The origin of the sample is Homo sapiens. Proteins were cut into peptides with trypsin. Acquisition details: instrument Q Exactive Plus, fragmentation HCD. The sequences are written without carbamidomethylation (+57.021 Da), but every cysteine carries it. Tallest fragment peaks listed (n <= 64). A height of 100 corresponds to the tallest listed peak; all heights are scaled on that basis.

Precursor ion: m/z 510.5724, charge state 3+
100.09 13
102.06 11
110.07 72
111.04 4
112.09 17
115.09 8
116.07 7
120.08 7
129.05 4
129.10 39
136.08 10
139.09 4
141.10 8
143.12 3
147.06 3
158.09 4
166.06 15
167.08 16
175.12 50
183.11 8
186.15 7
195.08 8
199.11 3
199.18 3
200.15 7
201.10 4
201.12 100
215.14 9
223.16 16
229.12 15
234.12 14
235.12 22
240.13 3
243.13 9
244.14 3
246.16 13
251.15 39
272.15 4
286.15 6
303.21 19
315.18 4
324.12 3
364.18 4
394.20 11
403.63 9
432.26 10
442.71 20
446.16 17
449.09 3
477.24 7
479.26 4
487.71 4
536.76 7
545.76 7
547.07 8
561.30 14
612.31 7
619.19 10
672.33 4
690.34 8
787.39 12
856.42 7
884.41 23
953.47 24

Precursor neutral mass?
It comes to 1528.695 Da, via (m/z − 1.00728) × 3.

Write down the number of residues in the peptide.
12 residues.

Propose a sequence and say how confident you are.
DLLHPS(ph)PEEEKR
Estimated confidence: 99%

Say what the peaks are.
102.06 [imm E], 110.07 [imm H], 112.09 [imm R-NH3], 158.09 [y_1-NH3], 175.12 [y_1], 201.12 [a_2], 223.16 [int LH-CO], 229.12 [b_2], 235.12 [int HP], 240.13 [b_4++], 251.15 [int LH], 272.15 [y_4-H2O++], 303.21 [y_2], 394.20 [y_6++], 432.26 [y_3], 477.24 [y_8-H3PO4++], 479.26 [b_4], 545.76 [y_9-H3PO4++], 561.30 [y_4], 672.33 [y_5-H2O], 690.34 [y_5], 787.39 [y_6], 856.42 [y_7-H3PO4], 953.47 [y_8-H3PO4]

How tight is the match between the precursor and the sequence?
+2.0 ppm, based on a calculated m/z of 510.5714.

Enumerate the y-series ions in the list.
y1, y2, y3, y4, y5 and y6.

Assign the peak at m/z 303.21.
That peak, m/z 303.21, is y_2: the last 2 residues (KR), charge 1+.

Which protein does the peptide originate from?
Small ribosomal subunit protein eS27 (RPS27, P42677), residues 6 to 17.